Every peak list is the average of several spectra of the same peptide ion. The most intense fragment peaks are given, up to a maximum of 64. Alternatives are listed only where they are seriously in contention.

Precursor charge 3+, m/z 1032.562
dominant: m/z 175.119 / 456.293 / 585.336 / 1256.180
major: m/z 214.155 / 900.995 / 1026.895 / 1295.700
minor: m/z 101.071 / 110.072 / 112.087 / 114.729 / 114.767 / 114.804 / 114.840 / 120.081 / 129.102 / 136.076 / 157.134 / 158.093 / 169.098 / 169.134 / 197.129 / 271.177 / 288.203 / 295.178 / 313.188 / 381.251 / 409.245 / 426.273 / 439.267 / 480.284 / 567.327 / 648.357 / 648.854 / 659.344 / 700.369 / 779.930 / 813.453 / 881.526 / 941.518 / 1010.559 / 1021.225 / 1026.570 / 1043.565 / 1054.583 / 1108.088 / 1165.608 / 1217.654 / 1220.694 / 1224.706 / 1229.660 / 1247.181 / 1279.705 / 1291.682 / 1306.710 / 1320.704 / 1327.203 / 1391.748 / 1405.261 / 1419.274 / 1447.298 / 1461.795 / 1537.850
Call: QIALALRDEVADLEAAGIGIIQIDEPALR plus a sodium ion in place of a proton (+21.982 Da), site not determined, 0.99
Protein: 5-methyltetrahydropteroyltriglutamate--homocysteine methyltransferase (metE, P25665); Residues: 576-604; Species: Escherichia coli
Peak labels: 101.07 (a1); 112.09 (immonium R-NH3); 158.09 (y1-NH3); 169.10 (int PA); 175.12 (y1); 214.16 (a2); 271.18 (y2-NH3); 288.20 (y2); 295.18 (b3-H2O); 313.19 (b3); 409.25 (b4-NH3); 426.27 (b4); 439.27 (y4-NH3); 456.29 (y4); 480.28 (b5-NH3); 567.33 (y5-H2O); 585.34 (y5); 648.36 (b12^2); 700.37 (y6); 813.45 (y7); 881.53 (b8); 901.00 (y17^2); 941.52 (y8); 1010.56 (b9); 1026.57 (precursor-H2O^3); 1026.90 (precursor-NH3^3); 1043.57 (y20^2); 1054.58 (y9); 1108.09 (y21^2); 1165.61 (y22^2); 1224.71 (y11); 1247.18 (b24-H2O^2); 1256.18 (b24^2); 1291.68 (y24-NH3^2); 1295.70 (b12); 1320.70 (b25^2); 1327.20 (y25-NH3^2); 1391.75 (b13-NH3); 1419.27 (y27-NH3^2)

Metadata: Sample from Escherichia coli. Which fragmentation method? HCD.